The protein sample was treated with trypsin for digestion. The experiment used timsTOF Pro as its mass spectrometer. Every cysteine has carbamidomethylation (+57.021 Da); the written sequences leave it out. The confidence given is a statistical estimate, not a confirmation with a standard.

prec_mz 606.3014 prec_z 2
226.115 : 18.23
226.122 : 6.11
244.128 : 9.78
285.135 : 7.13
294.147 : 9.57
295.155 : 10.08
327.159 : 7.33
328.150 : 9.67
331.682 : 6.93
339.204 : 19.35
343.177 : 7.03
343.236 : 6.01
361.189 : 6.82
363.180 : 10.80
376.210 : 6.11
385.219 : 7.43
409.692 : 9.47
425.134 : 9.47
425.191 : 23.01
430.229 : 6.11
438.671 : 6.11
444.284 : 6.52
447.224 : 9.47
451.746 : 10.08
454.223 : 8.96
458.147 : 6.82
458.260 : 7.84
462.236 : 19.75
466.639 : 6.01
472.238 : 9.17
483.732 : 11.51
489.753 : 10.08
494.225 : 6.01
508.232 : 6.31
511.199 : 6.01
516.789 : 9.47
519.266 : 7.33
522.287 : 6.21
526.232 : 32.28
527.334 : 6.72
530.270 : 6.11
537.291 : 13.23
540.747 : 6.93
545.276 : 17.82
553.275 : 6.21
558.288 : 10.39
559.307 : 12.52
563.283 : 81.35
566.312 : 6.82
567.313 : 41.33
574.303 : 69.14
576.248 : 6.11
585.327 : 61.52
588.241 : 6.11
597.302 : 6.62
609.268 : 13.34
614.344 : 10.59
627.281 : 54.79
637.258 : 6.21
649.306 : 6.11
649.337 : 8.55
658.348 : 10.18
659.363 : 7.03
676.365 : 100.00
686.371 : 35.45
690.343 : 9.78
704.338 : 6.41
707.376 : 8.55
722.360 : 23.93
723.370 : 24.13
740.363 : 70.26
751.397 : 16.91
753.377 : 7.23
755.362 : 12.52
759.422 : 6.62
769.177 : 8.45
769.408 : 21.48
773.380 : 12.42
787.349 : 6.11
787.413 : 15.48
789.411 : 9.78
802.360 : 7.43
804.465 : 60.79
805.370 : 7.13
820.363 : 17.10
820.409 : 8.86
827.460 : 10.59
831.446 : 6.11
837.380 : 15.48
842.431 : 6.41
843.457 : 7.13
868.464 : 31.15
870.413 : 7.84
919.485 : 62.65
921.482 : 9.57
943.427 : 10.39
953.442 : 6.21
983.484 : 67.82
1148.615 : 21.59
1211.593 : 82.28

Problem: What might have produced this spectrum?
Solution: DLDKLTTMM[+15.9949]K
How sure: highly likely
Could also be: DLDKLTTM[+15.9949]MK - less likely
These differ only in where the modification sits.

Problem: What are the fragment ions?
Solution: 294.147: y2, 425.191: y3, 526.232: y4, 627.281: y5, 740.363: y6, 868.464: y7, 983.484: y8, 472.238: b4, 585.327: b5, 686.371: b6, 787.413: b7, 361.189: y3-CH4SO, 462.236: y4-CH4SO, 508.232: y4-H2O, 563.283: y5-CH4SO, 609.268: y5-H2O, 676.365: y6-CH4SO, 722.360: y6-H2O, 804.465: y7-CH4SO, 919.485: y8-CH4SO, 483.732: y8-NH3++, 454.223: b4-H2O, 567.313: b5-H2O, 769.408: b7-H2O, 759.422: a7, 574.303: precursor-CH4SO++, 597.302: precursor-H2O++, 1211.593: precursor, 447.224: int. LTTM, 458.260: int. DKLT

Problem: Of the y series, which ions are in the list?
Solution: y2, y3, y4, y5, y6, y7 and y8.

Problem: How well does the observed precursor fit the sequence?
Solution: The m/z calculates to 606.3041, so the error is -4.5 ppm.

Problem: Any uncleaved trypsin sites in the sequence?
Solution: No cut occurred after K4, so the count is 1.

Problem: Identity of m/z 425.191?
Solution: mz=425.191; ion=y3; description=the last 3 residues (MMK), charge 1+